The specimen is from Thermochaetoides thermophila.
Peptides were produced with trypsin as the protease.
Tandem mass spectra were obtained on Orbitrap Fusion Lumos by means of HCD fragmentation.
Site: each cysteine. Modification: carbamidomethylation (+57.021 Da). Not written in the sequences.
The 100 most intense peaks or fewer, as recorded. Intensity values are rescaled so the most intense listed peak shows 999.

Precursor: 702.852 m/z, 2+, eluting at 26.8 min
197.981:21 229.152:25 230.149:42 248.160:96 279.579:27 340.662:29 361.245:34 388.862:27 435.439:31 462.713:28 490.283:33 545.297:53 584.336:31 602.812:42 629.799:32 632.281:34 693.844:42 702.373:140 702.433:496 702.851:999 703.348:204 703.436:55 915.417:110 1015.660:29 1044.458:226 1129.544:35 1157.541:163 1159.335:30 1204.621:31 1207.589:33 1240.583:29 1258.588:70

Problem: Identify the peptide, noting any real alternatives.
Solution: AEDQSRIDELTK, 99%

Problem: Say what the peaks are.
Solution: [(248.160, "y2"), (361.245, "y3"), (490.283, "y4"), (545.297, "y9^2+"), (1204.621, "y10"), (602.812, "y10^2+"), (915.417, "b8"), (1044.458, "b9"), (1157.541, "b10"), (1258.588, "b11"), (629.799, "b11^2+"), (230.149, "y2-18"), (1240.583, "b11-18"), (1129.544, "a10"), (693.844, "precursor-18^2+"), (702.851, "precursor^2+"), (703.348, "precursor^2+ M+1")]

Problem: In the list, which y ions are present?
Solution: y2, y3, y4, y9 and y10.

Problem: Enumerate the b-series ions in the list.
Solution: b8, b9, b10 and b11.